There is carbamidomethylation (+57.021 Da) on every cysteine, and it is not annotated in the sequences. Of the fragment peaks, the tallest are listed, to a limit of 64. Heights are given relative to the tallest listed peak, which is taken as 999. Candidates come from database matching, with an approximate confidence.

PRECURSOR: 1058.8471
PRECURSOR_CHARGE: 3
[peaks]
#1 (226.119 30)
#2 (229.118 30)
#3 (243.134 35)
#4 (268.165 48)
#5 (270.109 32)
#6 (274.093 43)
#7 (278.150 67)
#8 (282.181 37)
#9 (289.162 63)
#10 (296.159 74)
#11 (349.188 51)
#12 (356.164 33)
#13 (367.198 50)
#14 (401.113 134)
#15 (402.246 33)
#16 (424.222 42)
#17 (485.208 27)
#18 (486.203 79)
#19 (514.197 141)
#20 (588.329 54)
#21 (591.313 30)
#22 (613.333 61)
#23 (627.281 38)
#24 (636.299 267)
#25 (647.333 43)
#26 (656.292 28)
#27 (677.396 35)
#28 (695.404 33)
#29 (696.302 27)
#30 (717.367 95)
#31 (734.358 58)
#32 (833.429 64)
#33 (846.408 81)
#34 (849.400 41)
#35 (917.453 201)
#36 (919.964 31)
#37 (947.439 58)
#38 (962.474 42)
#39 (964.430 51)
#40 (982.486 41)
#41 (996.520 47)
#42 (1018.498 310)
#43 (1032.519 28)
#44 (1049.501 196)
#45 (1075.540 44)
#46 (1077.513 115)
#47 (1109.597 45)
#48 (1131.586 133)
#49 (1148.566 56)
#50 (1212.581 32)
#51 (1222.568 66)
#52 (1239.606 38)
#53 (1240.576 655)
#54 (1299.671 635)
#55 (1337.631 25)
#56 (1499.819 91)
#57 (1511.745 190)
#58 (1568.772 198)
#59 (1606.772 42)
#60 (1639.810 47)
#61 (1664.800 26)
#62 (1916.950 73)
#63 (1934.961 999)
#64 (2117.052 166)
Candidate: KSDLFQ(deam)EDLYPPTAGPDPALTAEEWLGGR, probable
PTMs: deamidation on Q6
Formula: C143H212N34O48
Calculated mass: 3173.5193 Da
Matched intensity: 67%
Bond coverage: 18 of 28
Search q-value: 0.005
Protein match: Coronin-1A (Coro1a, O89053)
Taxon: Mus musculus
Neutral mass: 3173.519 Da
Order not fixed by the main ion series: K1-F5, Q6-E7, P12-T13, P16-D17, P18-A19, G27-R29
Ion assignments: int AGP 226.119, int DL 229.118, int GPD 270.109, int PAL 282.181, y3 289.162, b5++ 296.159, int PPTA 367.198, y4 402.246, int PPTAG 424.222, y5 588.329, b5 591.313, y6 717.367, y7 846.408, b7 849.400, y8 917.453, b8 964.430, y9 1018.498, b9 1077.513, y10 1131.586, a10 1212.581, b10-H2O 1222.568, b10 1240.576, y12 1299.671, b11 1337.631, y14 1511.745, y15 1568.772, b14 1606.772, y16 1639.810, y19-H2O 1916.950, y19 1934.961

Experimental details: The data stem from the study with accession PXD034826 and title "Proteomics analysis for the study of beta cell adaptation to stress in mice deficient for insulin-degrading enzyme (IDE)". The biological source of the sample is Mus musculus. Sample details: strain: NOD; material: pancreatic islets. Protein digestion was performed with trypsin. The data come from timsTOF. Peaks come from MaxQuant's processed lists, in which most multiply charged fragments are given as 1+.